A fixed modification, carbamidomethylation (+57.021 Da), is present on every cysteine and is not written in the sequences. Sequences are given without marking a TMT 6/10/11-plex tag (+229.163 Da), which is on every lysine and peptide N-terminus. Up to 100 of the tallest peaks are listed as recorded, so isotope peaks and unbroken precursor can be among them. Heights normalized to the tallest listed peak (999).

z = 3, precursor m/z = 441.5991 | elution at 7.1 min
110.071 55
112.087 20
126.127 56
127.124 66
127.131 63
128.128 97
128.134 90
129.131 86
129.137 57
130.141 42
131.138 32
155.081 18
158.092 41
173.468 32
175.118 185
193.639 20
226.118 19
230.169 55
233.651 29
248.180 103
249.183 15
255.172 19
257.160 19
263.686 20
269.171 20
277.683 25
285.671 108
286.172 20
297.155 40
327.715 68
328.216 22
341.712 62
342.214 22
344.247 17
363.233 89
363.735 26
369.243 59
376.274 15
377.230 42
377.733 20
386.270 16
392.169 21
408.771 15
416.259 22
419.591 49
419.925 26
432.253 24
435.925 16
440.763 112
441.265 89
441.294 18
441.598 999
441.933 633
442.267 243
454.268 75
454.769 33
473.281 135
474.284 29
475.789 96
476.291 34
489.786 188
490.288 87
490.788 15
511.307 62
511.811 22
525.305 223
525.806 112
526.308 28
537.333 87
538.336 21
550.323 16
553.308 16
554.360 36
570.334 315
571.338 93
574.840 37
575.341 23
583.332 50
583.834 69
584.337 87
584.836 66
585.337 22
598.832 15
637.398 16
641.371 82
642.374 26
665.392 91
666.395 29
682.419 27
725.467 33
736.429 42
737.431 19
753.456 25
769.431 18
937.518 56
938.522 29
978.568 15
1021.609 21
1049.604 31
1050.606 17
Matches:
- RPAQAPGAAVR | confident
Modified residues: only the fixed ones
Molecular formula: C54[13C]4H100N19[15N]O15
Error: -2.0 ppm
Bond coverage: 9 of 10
Taxon: Chaetomium thermophilum
Order not shown by the fragments: P2-A3
Ions assigned:
* 441.598 = prec+++
* 441.933 = prec+++ iso1
* 570.334 = y6
* 442.267 = prec+++ iso2
* 525.305 = b9++
* 489.786 = b8++
* 175.118 = y1
* 473.281 = y5
* 525.806 = b9++ iso1
* 285.671 = y6++
* 128.128 = reporter
* 571.338 = y6 iso1
* 665.392 = b4-NH3
* 128.134 = reporter
* 490.288 = b8++ iso1
* 537.333 = b3-NH3
* 129.131 = reporter
* 641.371 = y7
* 454.268 = b7++
* 127.124 = reporter
* 127.131 = reporter
* 341.712 = b4++
* 129.137 = reporter
* 937.518 = y10
* 126.127 = reporter
* 230.169 = intact tag
* 377.230 = b5++
* 130.141 = reporter
* 736.429 = b5-NH3
* 158.092 = y1-NH3
* 297.155 = internal PAQ
* 574.840 = b10++
* 554.360 = b3
* 454.769 = b7++ iso1
* 131.138 = reporter
* 1049.604 = b9
* 666.395 = b4-NH3 iso1
* 233.651 = b2-NH3++
* 474.284 = y5 iso1
* 938.522 = y10 iso1
* 526.308 = b9++ iso2
* 682.419 = b4
* 642.374 = y7 iso1
* 277.683 = b3++
* 753.456 = b5
* 575.341 = b10++ iso1
* 416.259 = y4
* 342.214 = b4++ iso1
* 538.336 = b3-NH3 iso1
* 1021.609 = a9
* 377.733 = b5++ iso1
* 269.171 = b3-NH3++
* 286.172 = y6++ iso1
* 193.639 = b1++
* 112.087 = R-NH3 immonium
* 737.431 = b5-NH3 iso1
* 257.160 = y2-NH3
* 226.118 = internal APG
* 769.431 = y8
* 155.081 = internal PG
* 1050.606 = b9 iso1
* 553.308 = y6-NH3
* 435.925 = prec-NH3+++
* 386.270 = b1
* 978.568 = b8
* 490.788 = b8++ iso2

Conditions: Source species: Thermochaetoides thermophila. The proteins underwent trypsin digestion. Spectra were recorded on Q Exactive Plus using HCD fragmentation.